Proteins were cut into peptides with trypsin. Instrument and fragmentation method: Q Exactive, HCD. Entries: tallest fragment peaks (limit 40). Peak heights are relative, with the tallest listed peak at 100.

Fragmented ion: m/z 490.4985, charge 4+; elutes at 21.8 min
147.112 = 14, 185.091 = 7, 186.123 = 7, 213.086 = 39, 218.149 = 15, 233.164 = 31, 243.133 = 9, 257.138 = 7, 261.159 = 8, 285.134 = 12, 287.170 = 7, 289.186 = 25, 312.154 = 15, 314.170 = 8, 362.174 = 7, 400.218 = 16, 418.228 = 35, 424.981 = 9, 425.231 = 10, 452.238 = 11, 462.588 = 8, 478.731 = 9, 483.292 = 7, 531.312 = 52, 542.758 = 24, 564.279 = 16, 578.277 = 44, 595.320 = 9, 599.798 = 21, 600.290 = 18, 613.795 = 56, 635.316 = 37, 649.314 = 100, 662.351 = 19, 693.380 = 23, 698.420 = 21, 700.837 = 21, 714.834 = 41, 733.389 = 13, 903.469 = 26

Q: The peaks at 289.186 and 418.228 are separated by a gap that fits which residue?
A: Difference 129.042, in line with glutamate (E) (residue mass 129.043).

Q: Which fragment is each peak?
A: 147.112 (y1), 218.149 (y2), 243.133 (int(LE)), 289.186 (y3), 314.170 (int(LEA)), 362.174 (b9^3), 400.218 (y4-H2O), 418.228 (y4), 478.731 (b8^2), 531.312 (y5), 542.758 (b9^2), 578.277 (b10^2), 613.795 (b11^2), 649.314 (b12^2), 662.351 (y6), 714.834 (b13^2), 733.389 (y7)

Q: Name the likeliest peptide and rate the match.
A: AQREDAERQAAAMLEAAK (high)

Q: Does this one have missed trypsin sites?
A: The chain stayed uncut after R3 and R8, which makes 2.

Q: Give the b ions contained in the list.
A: b8, b9, b10, b11, b12 and b13.